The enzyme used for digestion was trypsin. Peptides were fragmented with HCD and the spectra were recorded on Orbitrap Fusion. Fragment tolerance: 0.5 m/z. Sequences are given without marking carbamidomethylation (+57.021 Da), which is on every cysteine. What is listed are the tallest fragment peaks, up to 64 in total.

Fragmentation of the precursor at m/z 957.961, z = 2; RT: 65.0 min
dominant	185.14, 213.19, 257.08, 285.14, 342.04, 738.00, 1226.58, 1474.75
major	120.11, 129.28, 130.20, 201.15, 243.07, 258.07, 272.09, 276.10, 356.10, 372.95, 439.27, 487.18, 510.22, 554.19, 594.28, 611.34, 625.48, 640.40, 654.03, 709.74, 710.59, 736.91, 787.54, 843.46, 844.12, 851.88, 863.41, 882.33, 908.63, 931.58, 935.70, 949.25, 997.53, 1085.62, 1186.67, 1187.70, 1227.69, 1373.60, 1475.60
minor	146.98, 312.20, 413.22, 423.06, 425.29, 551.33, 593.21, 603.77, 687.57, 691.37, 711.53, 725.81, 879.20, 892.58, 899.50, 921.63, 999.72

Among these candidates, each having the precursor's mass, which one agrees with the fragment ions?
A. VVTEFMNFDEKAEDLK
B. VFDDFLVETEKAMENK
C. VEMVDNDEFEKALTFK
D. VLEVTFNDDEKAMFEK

D - VLEVTFNDDEKAMFEK.

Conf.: 0.99
What each peak is: imm F at 120.11, a2 at 185.14, b2 at 213.19, y2 at 276.10, b3 at 342.04, a4 at 413.22, y4 at 554.19, y11^2 at 687.57, y12^2 at 738.00, y13^2 at 787.54, y14^2 at 851.88, y7 at 882.33, y15^2 at 908.63, parent-H2O^2 at 949.25, y8 at 997.53, y10 at 1226.58, y10 13C at 1227.69, y11 at 1373.60, y12 at 1474.75, y12 13C at 1475.60